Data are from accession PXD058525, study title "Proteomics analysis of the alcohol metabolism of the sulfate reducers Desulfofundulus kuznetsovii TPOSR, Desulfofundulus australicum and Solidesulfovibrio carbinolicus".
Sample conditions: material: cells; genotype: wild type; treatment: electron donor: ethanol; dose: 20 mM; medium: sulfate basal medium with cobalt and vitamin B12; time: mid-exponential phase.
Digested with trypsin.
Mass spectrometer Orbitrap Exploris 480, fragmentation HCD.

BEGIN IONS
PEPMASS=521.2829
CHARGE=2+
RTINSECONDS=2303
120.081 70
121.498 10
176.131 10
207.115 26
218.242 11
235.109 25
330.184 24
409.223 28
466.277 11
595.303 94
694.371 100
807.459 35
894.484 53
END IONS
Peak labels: y(3) (409.223); y(4) (595.303); y(5) (694.371); y(6) (807.459); y(7) (894.484); b(2) (235.109); b(3)-H2O (330.184); a(2) (207.115); Imm-F (120.081)
Suggested sequence: FSIVWSFR
Reliability: 99%
Alternative assignments: none found
PTMs: none | Molecular formula: C52H72N12O11 | Calculated monoisotopic mass: 1040.5444 Da | Precursor mass error: +6.6 ppm | From protein: Uncharacterized protein (C3Y92_20275, A0A4P6HTT8)